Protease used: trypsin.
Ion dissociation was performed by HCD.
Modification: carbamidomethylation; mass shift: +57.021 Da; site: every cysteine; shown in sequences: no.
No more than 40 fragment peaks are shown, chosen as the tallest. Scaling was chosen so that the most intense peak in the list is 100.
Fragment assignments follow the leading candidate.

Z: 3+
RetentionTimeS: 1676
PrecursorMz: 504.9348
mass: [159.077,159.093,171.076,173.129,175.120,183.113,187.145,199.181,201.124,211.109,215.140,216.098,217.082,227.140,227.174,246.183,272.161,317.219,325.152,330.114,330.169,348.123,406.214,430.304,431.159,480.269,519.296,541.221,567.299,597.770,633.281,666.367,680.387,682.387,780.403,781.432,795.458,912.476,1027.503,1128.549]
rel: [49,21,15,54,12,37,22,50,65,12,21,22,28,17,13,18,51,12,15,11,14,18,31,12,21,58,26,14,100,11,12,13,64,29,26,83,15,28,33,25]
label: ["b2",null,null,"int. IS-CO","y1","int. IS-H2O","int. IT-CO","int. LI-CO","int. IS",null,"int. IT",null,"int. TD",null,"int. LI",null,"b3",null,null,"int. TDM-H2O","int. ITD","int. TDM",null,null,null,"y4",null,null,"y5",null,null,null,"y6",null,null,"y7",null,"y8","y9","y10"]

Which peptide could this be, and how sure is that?
SALITDMTISPHAR
Match confidence: 99%
Alternative assignments: none found

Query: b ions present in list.
b2 and b3.

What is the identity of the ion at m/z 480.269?
You are looking at y4 at m/z 480.269, which corresponds to the last 4 residues (PHAR), charge 1+.

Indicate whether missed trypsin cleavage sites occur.
Zero.

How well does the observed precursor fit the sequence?
The m/z calculates to 504.9328, so the error is +3.9 ppm.